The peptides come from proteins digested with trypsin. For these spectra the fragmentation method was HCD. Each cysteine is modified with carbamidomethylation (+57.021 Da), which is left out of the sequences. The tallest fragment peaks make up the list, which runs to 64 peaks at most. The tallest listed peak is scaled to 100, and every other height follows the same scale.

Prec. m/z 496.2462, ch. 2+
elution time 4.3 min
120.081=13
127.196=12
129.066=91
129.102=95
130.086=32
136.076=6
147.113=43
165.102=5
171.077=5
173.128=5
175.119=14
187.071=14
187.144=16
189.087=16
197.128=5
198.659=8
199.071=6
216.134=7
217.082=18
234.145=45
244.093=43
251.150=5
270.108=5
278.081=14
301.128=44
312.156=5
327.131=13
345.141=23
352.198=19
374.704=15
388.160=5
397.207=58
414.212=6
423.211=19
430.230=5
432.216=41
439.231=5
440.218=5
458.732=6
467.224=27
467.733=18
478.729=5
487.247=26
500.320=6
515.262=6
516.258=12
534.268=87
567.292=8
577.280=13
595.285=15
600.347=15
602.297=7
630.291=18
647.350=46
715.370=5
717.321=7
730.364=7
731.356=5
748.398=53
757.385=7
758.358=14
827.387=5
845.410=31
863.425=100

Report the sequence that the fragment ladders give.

Precursor neutral mass is 990.478 Da (m/z 496.2462, charge state 2+).

For the y series, read from the C-terminus and start from water plus a proton (19.018):
y1 147.113: +128.095 = K
y2 234.145: +87.032 = S
y3 397.207: +163.062 = Y
y4 534.268: +137.061 = H
y5 647.350: +113.082 = L/I
y6 748.398: +101.048 = T
y7 863.425: +115.027 = D
From the end of the y ladder to the whole peptide (MH+): 128.06 = a gap that may be Q, or A + G (this step gives no order)

b-ion series, N-terminus onward, starting at 1.007 (a proton):
b? 129.066: +128.059 = a gap that may be Q, or A + G (this step gives no order)
b? 244.093: +115.027 = D
b? 345.141: +101.048 = T
b? 595.285: +250.144 = a gap that may be H + L/I (this step gives no order)
Subtract the last b ion from the whole peptide (MH+, less water): 378.19 = a gap that this step does not resolve

What the steps support is [128.059 Da]DTLHYSK; they leave the rest open. Any L could be I.

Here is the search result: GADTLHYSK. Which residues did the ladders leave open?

128.059 = GA (calculated 128.059)
Total: 990.477 Da calculated, 990.478 Da from the precursor.

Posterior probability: 0.99
Identified fragments:
| m/z | ion |
|---|---|
| 147.11 | y1 |
| 234.15 | y2 |
| 397.21 | y3 |
| 534.27 | y4 |
| 647.35 | y5 |
| 748.40 | y6 |
| 374.70 | y6++ |
| 863.43 | y7 |
| 432.22 | y7++ |
| 467.73 | y8++ |
| 129.07 | b2 |
| 244.09 | b3 |
| 345.14 | b4 |
| 595.29 | b6 |
| 129.10 | y1-H2O |
| 130.09 | y1-NH3 |
| 216.13 | y2-H2O |
| 516.26 | y4-H2O |
| 845.41 | y7-H2O |
| 423.21 | y7-H2O++ |
| 458.73 | y8-H2O++ |
| 327.13 | b4-H2O |
| 440.22 | b5-H2O |
| 577.28 | b6-H2O |
| 567.29 | a6 |
| 487.25 | parent-H2O++ |
| 187.07 | internal AD |
| 189.09 | internal DT-CO |
| 199.07 | internal DT-H2O |
| 217.08 | internal DT |
| 251.15 | internal LH |
| 301.13 | internal HY |
| 352.20 | internal TLH |
| 388.16 | internal HYS |
| 414.21 | internal LHY |
| 467.22 | internal DTLH |
| 515.26 | internal TLHY |
| 136.08 | imm(Y) |